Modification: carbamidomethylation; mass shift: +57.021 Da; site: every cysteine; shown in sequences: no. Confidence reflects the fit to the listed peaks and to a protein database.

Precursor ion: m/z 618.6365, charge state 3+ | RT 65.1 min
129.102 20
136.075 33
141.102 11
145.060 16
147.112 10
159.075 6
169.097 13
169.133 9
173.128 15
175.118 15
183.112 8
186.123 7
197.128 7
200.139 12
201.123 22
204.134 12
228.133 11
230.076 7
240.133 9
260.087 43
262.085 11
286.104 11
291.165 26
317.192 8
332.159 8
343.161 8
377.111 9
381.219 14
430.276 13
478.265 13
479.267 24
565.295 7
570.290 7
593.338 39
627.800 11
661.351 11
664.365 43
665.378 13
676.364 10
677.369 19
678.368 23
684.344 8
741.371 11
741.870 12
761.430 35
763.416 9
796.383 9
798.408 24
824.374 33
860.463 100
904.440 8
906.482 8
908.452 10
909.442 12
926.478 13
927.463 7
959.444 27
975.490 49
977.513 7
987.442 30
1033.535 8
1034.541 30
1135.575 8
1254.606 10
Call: SGDLNLDNVQHEQISGK
Est. probability: 0.99
Modifications: none; Formula: C76H124N24O30; Monoisotopic mass: 1852.8915 Da; Matched intensity: 25%; Source protein: ABC-type glutathione-S-conjugate transporter (MEDL_3617, A0A8S3PYI9); Organism: Mytilus edulis; Order not shown by the fragments: S1-G2, N8-V9, E12-I14
Explained peaks:
- 147.11: y1
- 204.13: y2
- 291.17: y3
- 661.35: y6
- 798.41: y7
- 926.48: y8
- 570.29: y10^2+
- 1254.61: y11
- 627.80: y11^2+
- 684.34: y12^2+
- 741.37: y13^2+
- 145.06: b2
- 260.09: b3
- 129.10: y1-18
- 186.12: y2-18
- 908.45: y8-18
- 909.44: y8-17
- 343.16: int(DLN)
- 741.87: y13^2+ isotope
Likely interfering peptide: TCDPVTMVASR/2 at m/z 618.79, with y1 175.12, b2 262.09, b3 377.11, y7 763.42, y8 860.46, y9 975.49

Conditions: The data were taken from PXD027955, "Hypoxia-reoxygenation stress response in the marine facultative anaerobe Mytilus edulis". Material from Mytilus edulis was analysed. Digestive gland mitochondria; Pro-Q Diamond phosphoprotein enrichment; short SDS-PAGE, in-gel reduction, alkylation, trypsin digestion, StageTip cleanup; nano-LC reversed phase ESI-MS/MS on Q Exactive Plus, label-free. Sample conditions: material: digestive gland mitochondria; extract: phosphoprotein enrichment; treatment: normoxic control. Digestion was done with trypsin.